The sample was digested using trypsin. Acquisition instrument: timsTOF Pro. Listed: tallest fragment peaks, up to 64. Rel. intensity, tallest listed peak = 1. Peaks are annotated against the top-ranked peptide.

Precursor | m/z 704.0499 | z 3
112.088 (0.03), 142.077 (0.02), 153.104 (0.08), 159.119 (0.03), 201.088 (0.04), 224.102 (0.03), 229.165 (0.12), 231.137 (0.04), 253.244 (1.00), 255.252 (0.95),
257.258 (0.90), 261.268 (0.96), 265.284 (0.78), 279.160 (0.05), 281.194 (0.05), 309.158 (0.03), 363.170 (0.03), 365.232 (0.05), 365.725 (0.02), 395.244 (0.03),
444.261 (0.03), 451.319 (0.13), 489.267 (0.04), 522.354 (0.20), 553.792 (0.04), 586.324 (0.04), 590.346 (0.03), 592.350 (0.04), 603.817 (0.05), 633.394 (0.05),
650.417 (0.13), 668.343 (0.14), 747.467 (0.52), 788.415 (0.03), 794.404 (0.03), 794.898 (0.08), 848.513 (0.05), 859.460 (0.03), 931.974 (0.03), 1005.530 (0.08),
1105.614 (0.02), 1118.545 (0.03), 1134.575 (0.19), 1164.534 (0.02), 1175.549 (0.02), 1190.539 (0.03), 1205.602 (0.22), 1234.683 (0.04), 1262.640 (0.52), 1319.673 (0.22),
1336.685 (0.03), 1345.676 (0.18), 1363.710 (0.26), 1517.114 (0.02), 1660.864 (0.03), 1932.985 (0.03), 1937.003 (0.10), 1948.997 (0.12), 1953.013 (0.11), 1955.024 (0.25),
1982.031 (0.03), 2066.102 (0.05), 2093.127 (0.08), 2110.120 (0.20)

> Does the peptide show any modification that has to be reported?
Yes, report a TMTpro tag on the N-terminus and a TMTpro tag on K14.

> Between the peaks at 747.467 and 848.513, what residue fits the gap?
The residue mass of threonine (T) is 101.048, which matches the gap of 101.046.

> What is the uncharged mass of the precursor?
First m/z − 1.00728, then × 3: 2109.128 Da.

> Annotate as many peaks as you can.
451.319 (y1 +K(tmtpro)) | 522.354 (y2 +A) | 650.417 (y3 +Q) | 747.467 (y4 +P) | 848.513 (y5 +T) | 1105.614 (y8 +EAG) | 1005.530 (b6) | 1134.575 (b7 +E) | 1205.602 (b8 +A) | 1262.640 (b9 +G) | 794.898 (b12(2+) +TPQ) | 633.394 (y3-NH3) | 365.725 (y4-NH3(2+)) | 444.261 (y6-H2O(2+)) | 788.415 (b4-NH3) | 859.460 (b5-NH3) | 1345.676 (b10-H2O) | 112.088 (imm(R-NH3))

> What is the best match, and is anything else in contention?
(tmtpro)-RNETAEEAGTPQAK(tmtpro) - very strong, 99%

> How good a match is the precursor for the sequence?
m/z calculated: 704.0510. Resulting error: -1.5 ppm.